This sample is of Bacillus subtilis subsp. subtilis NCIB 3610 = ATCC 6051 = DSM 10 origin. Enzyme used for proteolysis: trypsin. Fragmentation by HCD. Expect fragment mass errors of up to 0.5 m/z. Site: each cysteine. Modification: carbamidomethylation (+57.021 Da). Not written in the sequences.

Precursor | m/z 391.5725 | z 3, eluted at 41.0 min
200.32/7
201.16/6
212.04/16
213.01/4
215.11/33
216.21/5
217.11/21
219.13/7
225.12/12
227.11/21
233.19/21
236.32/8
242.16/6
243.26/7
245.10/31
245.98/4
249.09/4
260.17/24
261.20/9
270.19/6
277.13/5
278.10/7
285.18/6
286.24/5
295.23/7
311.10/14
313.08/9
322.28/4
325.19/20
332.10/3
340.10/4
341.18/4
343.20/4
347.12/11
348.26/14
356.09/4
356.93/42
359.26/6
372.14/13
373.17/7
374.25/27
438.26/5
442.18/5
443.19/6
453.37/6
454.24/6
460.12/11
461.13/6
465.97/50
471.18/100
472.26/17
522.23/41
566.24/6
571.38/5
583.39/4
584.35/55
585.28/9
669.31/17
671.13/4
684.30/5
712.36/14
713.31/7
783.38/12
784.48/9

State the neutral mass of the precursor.
Using (m/z − 1.00728) × 3, the mass is 1171.696 Da.

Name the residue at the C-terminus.
Lysine, i.e. K.

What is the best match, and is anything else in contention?
- ELFAKLPNLK, 99%

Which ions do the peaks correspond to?
260.17,y2
374.25,y3
471.18,y4
584.35,y5
712.36,y6
356.93,y6(2+)
783.38,y7
465.97,y8(2+)
311.10,y8(3+)
522.23,y9(2+)
295.23,b5(2+)
225.12,b2-18
372.14,b3-18
443.19,b4-18
215.11,a2
472.26,y4+i
585.28,y5+i
713.31,y6+i